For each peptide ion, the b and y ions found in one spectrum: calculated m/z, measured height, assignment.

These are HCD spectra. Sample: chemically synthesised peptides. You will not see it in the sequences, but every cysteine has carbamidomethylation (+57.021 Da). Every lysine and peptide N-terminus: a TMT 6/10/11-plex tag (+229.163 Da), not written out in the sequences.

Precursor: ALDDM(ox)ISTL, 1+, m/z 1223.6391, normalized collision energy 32
[301.207] 0.280 "b1";
[414.291] 0.200 "b2";
[529.318] 0.500 "b3";
[644.345] 1.000 "b4";
[791.381] 0.220 "b5";
[904.465] 0.100 "b6";
[991.497] 0.060 "b7";
[1092.544] 0.070 "b8"

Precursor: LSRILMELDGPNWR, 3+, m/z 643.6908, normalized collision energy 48
[175.119] 0.540 "y1";
[286.651] 0.010 "y4 2+";
[293.697] 0.220 "b3 2+";
[343.254] 0.240 "b1";
[350.239] 0.020 "b4 2+";
[361.198] 0.130 "y2";
[406.781] 0.060 "b5 2+";
[430.286] 0.160 "b2";
[472.302] 0.100 "b6 2+";
[475.241] 0.030 "y3";
[536.823] 0.270 "b7 2+";
[572.294] 0.070 "y4";
[586.387] 0.030 "b3";
[593.365] 0.060 "b8 2+";
[629.315] 1.000 "y5";
[650.878] 0.240 "b9 2+";
[679.389] 0.080 "b10 2+";
[699.471] 0.020 "b4";
[727.916] 0.010 "b11 2+";
[744.342] 0.070 "y6";
[857.426] 0.050 "y7";
[943.596] 0.020 "b6";
[986.469] 0.030 "y8";
[1072.639] 0.060 "b7";
[1117.510] 0.030 "y9";
[1230.594] 0.030 "y10";
[1300.750] 0.030 "b9"

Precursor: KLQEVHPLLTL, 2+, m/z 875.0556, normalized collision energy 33
[233.150] 0.020 "y2";
[346.234] 0.020 "y3";
[528.845] 0.230 "b5 2+";
[556.370] 0.280 "y5";
[587.428] 0.040 "b1";
[597.374] 1.000 "b6 2+";
[645.900] 0.250 "b7 2+";
[693.429] 0.060 "y6";
[700.512] 0.020 "b2";
[702.442] 0.640 "b8 2+";
[758.984] 0.510 "b9 2+";
[792.498] 0.020 "y7";
[809.508] 0.130 "b10 2+";
[828.571] 0.030 "b3";
[957.613] 0.150 "b4";
[1056.682] 0.220 "b5";
[1162.683] 0.010 "y10";
[1193.741] 0.380 "b6"

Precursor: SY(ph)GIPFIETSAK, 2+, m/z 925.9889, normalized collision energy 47
[317.202] 0.840 "b1";
[376.276] 0.470 "y1";
[447.313] 0.250 "y2";
[534.345] 0.200 "y3";
[560.232] 0.480 "b2";
[617.253] 1.000 "b3";
[635.393] 0.180 "y4";
[730.337] 0.340 "b4";
[764.435] 0.090 "y5";
[827.390] 0.020 "b5";
[877.519] 0.030 "y6";
[974.459] 0.030 "b6";
[1024.588] 0.020 "y7";
[1121.640] 0.030 "y8"

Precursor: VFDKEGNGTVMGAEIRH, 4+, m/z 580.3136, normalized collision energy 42
[156.077] 1.000 "y1";
[213.135] 0.020 "y3 2+";
[312.178] 0.070 "y2";
[313.174] 0.030 "y5 2+";
[329.239] 0.390 "b1";
[341.685] 0.030 "y6 2+";
[407.205] 0.020 "y7 2+";
[425.262] 0.380 "y3";
[474.800] 0.540 "b4 2+";
[476.307] 0.150 "b2";
[539.321] 0.440 "b5 2+";
[554.305] 0.180 "y4";
[567.832] 0.460 "b6 2+";
[591.334] 0.430 "b3";
[624.853] 0.410 "b7 2+";
[625.342] 0.320 "y5";
[653.364] 0.550 "b8 2+";
[682.363] 0.840 "y6";
[703.888] 0.320 "b9 2+";
[753.422] 0.060 "b10 2+";
[813.404] 0.350 "y7";
[912.472] 0.070 "y8"

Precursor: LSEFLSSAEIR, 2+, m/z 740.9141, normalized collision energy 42
[175.119] 0.900 "y1";
[288.203] 1.000 "y2";
[343.254] 0.380 "b1";
[417.246] 0.050 "y3";
[430.286] 0.210 "b2";
[488.283] 0.060 "y4";
[559.329] 0.550 "b3";
[575.315] 0.080 "y5";
[662.347] 0.120 "y6";
[706.397] 0.620 "b4";
[775.431] 0.080 "y7";
[819.481] 0.210 "b5";
[906.513] 0.150 "b6";
[922.499] 0.190 "y8";
[993.545] 0.090 "b7";
[1051.542] 0.040 "y9";
[1064.583] 0.070 "b8";
[1138.574] 0.210 "y10";
[1193.625] 0.080 "b9"

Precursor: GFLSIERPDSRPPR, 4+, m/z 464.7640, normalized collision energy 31
[175.119] 0.020 "y1";
[306.682] 1.000 "y5 2+";
[369.224] 0.060 "y3";
[434.260] 0.040 "b2";
[496.610] 0.020 "b11 3+";
[516.806] 0.020 "b7 2+";
[547.344] 0.020 "b3";
[622.845] 0.710 "b9 2+";
[634.376] 0.020 "b4"

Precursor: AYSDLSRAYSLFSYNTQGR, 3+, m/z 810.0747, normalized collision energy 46
[175.119] 0.380 "y1";
[232.140] 0.140 "y2";
[301.207] 0.390 "b1";
[360.199] 0.090 "y3";
[461.247] 0.070 "y4";
[464.271] 0.200 "b2";
[511.777] 0.080 "b7 2+";
[547.296] 0.030 "b8 2+";
[551.303] 0.100 "b3";
[575.290] 0.090 "y5";
[628.827] 0.050 "b9 2+";
[666.330] 1.000 "b4";
[672.343] 0.120 "b10 2+";
[728.885] 0.090 "b11 2+";
[738.353] 0.070 "y6";
[779.414] 0.190 "b5";
[802.420] 0.060 "b12 2+";
[825.385] 0.140 "y7";
[845.936] 0.020 "b13 2+";
[866.446] 0.080 "b6";
[881.947] 0.040 "y15 2+";
[972.453] 0.130 "y8";
[1085.537] 0.050 "y9";
[1172.569] 0.060 "y10";
[1335.633] 0.030 "y11";
[1406.670] 0.020 "y12"

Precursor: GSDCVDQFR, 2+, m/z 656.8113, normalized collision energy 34
[175.119] 0.380 "y1";
[287.192] 0.070 "b1";
[322.187] 0.060 "y2";
[374.224] 0.040 "b2";
[450.246] 1.000 "y3";
[489.251] 0.450 "b3";
[565.273] 0.030 "y4";
[649.281] 0.150 "b4";
[664.341] 0.010 "y5";
[748.350] 0.090 "b5";
[824.372] 0.170 "y6";
[863.377] 0.380 "b6";
[939.399] 0.010 "y7";
[991.435] 0.100 "b7";
[1026.431] 0.020 "y8";
[1138.504] 0.050 "b8"

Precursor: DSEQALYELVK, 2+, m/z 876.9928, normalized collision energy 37
[345.197] 0.440 "b1";
[376.276] 0.920 "y1";
[432.229] 0.200 "b2";
[475.344] 0.410 "y2";
[561.272] 0.510 "b3";
[588.428] 0.400 "y3";
[689.330] 0.760 "b4";
[717.471] 0.280 "y4";
[760.367] 1.000 "b5";
[873.452] 0.820 "b6";
[880.534] 0.400 "y5";
[993.618] 0.200 "y6";
[1036.515] 0.400 "b7";
[1064.655] 0.150 "y7";
[1165.557] 0.600 "b8";
[1192.714] 0.070 "y8";
[1278.641] 0.240 "b9";
[1321.756] 0.030 "y9";
[1377.710] 0.110 "b10";
[1408.788] 0.080 "y10"